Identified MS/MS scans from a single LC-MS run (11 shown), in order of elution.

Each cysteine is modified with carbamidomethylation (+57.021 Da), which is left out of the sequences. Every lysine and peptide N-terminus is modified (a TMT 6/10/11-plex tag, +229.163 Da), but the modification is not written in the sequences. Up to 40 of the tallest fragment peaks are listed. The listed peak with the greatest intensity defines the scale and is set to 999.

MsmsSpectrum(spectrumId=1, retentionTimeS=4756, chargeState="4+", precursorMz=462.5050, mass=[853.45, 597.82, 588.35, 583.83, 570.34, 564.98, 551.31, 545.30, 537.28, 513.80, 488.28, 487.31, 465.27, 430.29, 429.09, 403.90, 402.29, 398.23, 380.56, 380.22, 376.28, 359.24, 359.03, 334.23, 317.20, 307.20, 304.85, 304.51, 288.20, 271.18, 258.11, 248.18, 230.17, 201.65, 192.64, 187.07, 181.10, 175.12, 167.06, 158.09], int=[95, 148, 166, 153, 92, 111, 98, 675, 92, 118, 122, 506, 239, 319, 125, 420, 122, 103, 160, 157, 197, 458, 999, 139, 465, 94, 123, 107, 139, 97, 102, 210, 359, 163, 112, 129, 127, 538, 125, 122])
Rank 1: SIGTANRPM[+15.9949]GAGEALR isolated at M+1
Estimated probability: 0.90
Not ruled out: none
Ion assignments: 158.09 [y1-NH3], 175.12 [y1], 187.07 [internal GE], 230.17 [cleaved tag], 258.11 [internal AGE], 271.18 [y2-NH3], 288.20 [y2], 317.20 [b1], 359.24 [y3], 402.29 [a2], 430.29 [b2], 465.27 [b7^2], 487.31 [b3], 488.28 [y4], 513.80 [b8^2], 537.28 [y10^2], 545.30 [y5], 570.34 [b4-H2O], 588.35 [b4], 853.45 [y9-CH4SO]

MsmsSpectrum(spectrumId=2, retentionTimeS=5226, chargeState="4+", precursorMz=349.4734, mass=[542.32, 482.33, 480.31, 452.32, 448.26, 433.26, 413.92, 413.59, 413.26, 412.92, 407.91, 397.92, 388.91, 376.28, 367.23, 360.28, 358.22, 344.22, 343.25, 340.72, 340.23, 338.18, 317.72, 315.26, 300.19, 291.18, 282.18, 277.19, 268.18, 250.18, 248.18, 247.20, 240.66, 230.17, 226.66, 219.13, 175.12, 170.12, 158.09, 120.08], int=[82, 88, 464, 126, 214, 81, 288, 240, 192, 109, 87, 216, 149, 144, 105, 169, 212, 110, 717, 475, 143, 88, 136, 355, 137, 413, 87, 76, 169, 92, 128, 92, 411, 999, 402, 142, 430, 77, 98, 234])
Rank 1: IRSEFKR isolated at M+1
Estimated probability: 0.95
Not ruled out: none
Ion assignments: 120.08 [immonium F], 158.09 [y1-NH3], 175.12 [y1], 230.17 [cleaved tag], 250.18 [b2^2], 315.26 [a1], 340.23 [y3^2], 343.25 [b1], 358.22 [b4^2], 448.26 [y5^2], 482.33 [b2-NH3]

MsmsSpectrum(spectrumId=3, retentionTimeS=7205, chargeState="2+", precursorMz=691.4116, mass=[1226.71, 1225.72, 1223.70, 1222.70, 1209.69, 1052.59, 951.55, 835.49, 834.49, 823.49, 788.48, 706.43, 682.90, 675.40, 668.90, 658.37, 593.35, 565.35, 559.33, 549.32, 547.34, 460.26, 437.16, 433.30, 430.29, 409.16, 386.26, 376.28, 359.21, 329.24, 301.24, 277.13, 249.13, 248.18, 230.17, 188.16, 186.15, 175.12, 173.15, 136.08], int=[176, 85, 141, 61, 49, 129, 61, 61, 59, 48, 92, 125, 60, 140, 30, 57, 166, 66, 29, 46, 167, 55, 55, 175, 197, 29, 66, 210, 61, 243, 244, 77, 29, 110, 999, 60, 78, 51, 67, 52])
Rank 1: VTYLQNGK isolated at M+1
Estimated probability: 0.90
Not ruled out: none
Ion assignments: 136.08 [immonium Y], 230.17 [cleaved tag], 301.24 [a1], 329.24 [b1], 376.28 [y1], 430.29 [b2], 433.30 [y2], 547.34 [y3], 565.35 [a3], 593.35 [b3], 658.37 [y4-NH3], 675.40 [y4], 706.43 [b4], 788.48 [y5], 834.49 [b5], 835.49 [b5 M+1], 951.55 [y6], 1052.59 [y7]

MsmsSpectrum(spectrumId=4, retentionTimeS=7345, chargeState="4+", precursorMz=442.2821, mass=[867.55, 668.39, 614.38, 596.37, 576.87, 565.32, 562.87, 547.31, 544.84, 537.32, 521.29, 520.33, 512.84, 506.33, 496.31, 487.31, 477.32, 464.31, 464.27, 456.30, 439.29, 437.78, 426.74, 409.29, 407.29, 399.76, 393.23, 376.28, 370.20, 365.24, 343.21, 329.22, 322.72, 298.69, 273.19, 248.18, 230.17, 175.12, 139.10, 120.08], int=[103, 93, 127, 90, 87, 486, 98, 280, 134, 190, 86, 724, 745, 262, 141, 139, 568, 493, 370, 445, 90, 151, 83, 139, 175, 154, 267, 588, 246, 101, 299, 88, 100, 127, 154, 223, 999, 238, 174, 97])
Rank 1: GRLEILQIHTK
Estimated probability: 0.99
Not ruled out: none
Ion assignments: 230.17 [cleaved tag], 298.69 [y3-H2O^2], 343.21 [b4^2], 376.28 [y1], 399.76 [b5^2], 437.78 [precursor-H2O^4], 456.30 [b6^2], 477.32 [y2], 520.33 [b7^2], 576.87 [b8^2], 596.37 [y3-H2O], 614.38 [y3], 668.39 [b4-NH3]

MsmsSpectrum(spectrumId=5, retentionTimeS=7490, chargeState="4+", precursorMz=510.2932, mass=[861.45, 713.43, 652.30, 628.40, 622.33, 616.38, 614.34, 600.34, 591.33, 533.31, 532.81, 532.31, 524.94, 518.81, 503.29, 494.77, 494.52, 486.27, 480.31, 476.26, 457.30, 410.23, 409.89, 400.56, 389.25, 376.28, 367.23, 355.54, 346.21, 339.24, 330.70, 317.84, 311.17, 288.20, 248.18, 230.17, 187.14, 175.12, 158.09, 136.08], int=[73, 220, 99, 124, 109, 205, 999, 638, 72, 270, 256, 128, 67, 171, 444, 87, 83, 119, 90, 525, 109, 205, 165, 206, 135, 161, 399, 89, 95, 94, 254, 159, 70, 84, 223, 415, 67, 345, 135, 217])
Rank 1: HLEEGRLYPPLNTIR isolated at M+1
Estimated probability: 0.99
Not ruled out: none
Ion assignments: 136.08 [immonium Y], 158.09 [y1-NH3], 175.12 [y1], 230.17 [cleaved tag], 288.20 [y2], 317.84 [b6^3], 339.24 [a1], 355.54 [b7^3], 367.23 [b1], 389.25 [y3], 409.89 [b8^3], 410.23 [b8^3 M+1], 476.26 [b6^2], 480.31 [b2], 486.27 [y4-NH3], 503.29 [y4], 532.81 [b7^2], 533.31 [b7^2 M+1], 614.34 [b8^2], 616.38 [y5], 713.43 [y6]

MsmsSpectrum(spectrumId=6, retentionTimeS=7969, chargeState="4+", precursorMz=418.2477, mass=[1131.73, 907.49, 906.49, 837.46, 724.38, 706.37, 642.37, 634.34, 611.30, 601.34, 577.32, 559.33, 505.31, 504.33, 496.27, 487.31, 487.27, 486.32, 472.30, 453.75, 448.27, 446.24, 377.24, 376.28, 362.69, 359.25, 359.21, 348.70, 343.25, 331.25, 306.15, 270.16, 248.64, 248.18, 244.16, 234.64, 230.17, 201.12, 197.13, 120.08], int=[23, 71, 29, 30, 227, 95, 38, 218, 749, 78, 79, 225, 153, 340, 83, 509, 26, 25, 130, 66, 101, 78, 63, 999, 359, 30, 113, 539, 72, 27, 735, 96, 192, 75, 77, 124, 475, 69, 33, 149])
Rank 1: EHDILSQLQK isolated at M+1
Estimated probability: 0.99
Not ruled out: none
Ion assignments: 201.12 [internal LS], 230.17 [cleaved tag], 244.16 [y2-NH3^2], 248.64 [b2^2], 306.15 [b3^2], 359.21 [b1], 359.25 [y1-NH3], 362.69 [b4^2], 376.28 [y1], 453.75 [b6-H2O^2], 486.32 [y2-H2O], 487.31 [y2-NH3], 496.27 [b2], 504.33 [y2], 611.30 [b3], 706.37 [b4-H2O], 724.38 [b4], 837.46 [b5], 906.49 [b6-H2O], 907.49 [b6-H2O M+1]

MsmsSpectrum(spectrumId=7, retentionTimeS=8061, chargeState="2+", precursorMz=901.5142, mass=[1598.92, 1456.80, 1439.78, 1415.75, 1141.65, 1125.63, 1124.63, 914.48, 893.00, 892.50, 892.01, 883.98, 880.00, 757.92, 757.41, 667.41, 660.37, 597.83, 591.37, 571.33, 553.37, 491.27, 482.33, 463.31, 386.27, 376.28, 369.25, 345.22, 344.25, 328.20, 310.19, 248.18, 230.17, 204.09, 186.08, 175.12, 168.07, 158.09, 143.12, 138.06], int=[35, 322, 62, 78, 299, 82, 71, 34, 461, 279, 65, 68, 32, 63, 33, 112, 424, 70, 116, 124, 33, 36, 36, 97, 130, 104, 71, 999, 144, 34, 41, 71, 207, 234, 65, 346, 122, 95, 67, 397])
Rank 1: RIANLQTDLSDGLR isolated at M+1
Estimated probability: 0.85
Not ruled out: none
Ion assignments: 158.09 [y1-NH3], 175.12 [y1], 230.17 [cleaved tag], 328.20 [y3-NH3], 345.22 [y3], 386.27 [b1], 482.33 [b2-NH3], 553.37 [b3-NH3], 571.33 [b8^2], 660.37 [y6], 667.41 [b4-NH3], 757.41 [b12^2], 757.92 [b12^2 M+1], 892.01 [precursor-H2O^2], 892.50 [precursor-NH3^2], 893.00 [precursor-NH3^2 M+1], 1124.63 [b8-NH3], 1125.63 [b8-NH3 M+1], 1141.65 [b8], 1415.75 [y13], 1439.78 [b11-NH3], 1456.80 [b11]

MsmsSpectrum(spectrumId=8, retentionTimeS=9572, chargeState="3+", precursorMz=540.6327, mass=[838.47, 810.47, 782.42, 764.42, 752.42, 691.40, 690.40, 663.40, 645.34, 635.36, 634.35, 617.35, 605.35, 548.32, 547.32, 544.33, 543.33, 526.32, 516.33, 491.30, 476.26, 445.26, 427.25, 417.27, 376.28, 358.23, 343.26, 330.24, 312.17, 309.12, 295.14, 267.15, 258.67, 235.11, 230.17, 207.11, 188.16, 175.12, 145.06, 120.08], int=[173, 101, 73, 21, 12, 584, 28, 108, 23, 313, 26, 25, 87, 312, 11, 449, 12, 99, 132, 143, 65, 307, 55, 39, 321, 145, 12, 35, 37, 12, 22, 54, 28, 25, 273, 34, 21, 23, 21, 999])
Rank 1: QSVFFFSGDK
Estimated probability: 0.99
Not ruled out: none
Ion assignments: 120.08 [immonium F], 145.06 [internal SG], 207.11 [internal FS-CO], 230.17 [cleaved tag], 235.11 [internal FS], 267.15 [internal FF-CO], 295.14 [internal FF], 330.24 [a1], 358.23 [b1], 376.28 [y1], 417.27 [a2], 427.25 [b2-H2O], 445.26 [b2], 491.30 [y2], 516.33 [a3], 526.32 [b3-H2O], 544.33 [b3], 548.32 [y3], 617.35 [y4-H2O], 635.36 [y4], 663.40 [a4], 691.40 [b4], 764.42 [y5-H2O], 782.42 [y5], 810.47 [a5], 838.47 [b5]

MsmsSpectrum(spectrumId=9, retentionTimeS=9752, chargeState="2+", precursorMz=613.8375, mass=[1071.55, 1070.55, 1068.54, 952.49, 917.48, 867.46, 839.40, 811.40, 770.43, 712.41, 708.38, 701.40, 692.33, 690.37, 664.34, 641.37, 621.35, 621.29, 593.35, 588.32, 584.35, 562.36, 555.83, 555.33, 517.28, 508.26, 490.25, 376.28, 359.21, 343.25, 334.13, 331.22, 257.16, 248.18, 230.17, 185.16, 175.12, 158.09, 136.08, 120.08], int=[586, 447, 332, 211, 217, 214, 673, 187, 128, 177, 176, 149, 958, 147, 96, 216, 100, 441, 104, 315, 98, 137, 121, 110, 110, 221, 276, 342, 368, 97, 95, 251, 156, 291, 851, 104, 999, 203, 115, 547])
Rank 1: EMMAFLVR isolated at M+1
Estimated probability: 0.99
Not ruled out: none
Ion assignments: 120.08 [immonium F], 158.09 [y1-NH3], 175.12 [y1], 230.17 [cleaved tag], 257.16 [y2-NH3], 331.22 [a1], 334.13 [internal MMA], 359.21 [b1], 490.25 [b2], 621.29 [b3], 664.34 [a4], 692.33 [b4], 811.40 [a5], 839.40 [b5], 867.46 [y7], 952.49 [b6]

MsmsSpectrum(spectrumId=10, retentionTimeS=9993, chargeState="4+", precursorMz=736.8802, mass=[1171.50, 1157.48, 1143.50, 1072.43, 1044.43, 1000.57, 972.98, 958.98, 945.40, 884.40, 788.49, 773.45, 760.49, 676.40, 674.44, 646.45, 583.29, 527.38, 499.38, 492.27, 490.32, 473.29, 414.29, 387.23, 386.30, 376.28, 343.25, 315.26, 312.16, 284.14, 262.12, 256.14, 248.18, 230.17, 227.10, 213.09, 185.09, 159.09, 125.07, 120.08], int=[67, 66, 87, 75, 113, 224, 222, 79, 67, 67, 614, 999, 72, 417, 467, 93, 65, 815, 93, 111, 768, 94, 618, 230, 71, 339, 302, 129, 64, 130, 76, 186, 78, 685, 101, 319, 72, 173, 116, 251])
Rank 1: LALFNPDVCWDRNNPEPWNK isolated at M+1
Estimated probability: 0.98
Not ruled out: none
Ion assignments: 120.08 [immonium F], 159.09 [immonium W], 185.09 [internal PD-CO], 213.09 [internal PD], 227.10 [internal PE], 230.17 [cleaved tag], 256.14 [internal PW-CO], 262.12 [internal FN], 284.14 [internal PW], 312.16 [internal PDV], 315.26 [a1], 343.25 [b1], 376.28 [y1], 386.30 [a2], 387.23 [y4^2], 414.29 [b2], 473.29 [y2-NH3], 490.32 [y2], 499.38 [a3], 527.38 [b3], 646.45 [a4], 674.44 [b4], 676.40 [y3], 760.49 [a5], 773.45 [y4], 788.49 [b5], 972.98 [b14^2], 1000.57 [b7]

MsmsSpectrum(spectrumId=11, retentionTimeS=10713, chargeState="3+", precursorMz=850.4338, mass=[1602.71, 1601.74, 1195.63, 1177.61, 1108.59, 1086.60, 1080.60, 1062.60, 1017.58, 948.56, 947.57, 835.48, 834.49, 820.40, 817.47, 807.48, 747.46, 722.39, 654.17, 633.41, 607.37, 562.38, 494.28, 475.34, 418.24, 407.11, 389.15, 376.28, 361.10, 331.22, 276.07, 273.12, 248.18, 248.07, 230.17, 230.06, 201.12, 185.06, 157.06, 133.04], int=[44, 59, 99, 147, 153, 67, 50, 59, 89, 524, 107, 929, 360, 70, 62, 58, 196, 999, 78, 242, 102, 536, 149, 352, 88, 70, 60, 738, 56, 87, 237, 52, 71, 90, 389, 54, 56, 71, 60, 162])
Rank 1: TYLDLLCSMCDLSNASVK isolated at M+1
Estimated probability: 0.99
Not ruled out: none
Ion assignments: 133.04 [immonium C(cam)], 201.12 [internal LS], 230.06 [internal CS-H2O], 230.17 [cleaved tag], 248.07 [internal CS], 273.12 [internal SNA], 276.07 [internal CD], 331.22 [b1], 376.28 [y1], 389.15 [internal CDL], 407.11 [internal MCD], 475.34 [y2], 494.28 [b2], 562.38 [y3], 607.37 [b3], 633.41 [y4], 722.39 [b4], 747.46 [y5], 807.48 [a5], 817.47 [b5-H2O], 834.49 [y6], 835.48 [b5], 947.57 [y7], 948.56 [b6], 1062.60 [y8], 1080.60 [a7], 1108.59 [b7], 1177.61 [b8-H2O], 1195.63 [b8], 1601.74 [b11]

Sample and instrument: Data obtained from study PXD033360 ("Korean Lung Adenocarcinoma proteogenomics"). The material is from Homo sapiens. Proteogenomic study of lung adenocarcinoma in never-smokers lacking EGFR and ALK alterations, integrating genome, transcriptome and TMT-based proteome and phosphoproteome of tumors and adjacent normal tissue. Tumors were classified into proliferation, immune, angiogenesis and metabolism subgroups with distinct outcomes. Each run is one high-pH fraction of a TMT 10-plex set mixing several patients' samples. Digested with trypsin. MS/MS on Q Exactive, fragmentation by HCD.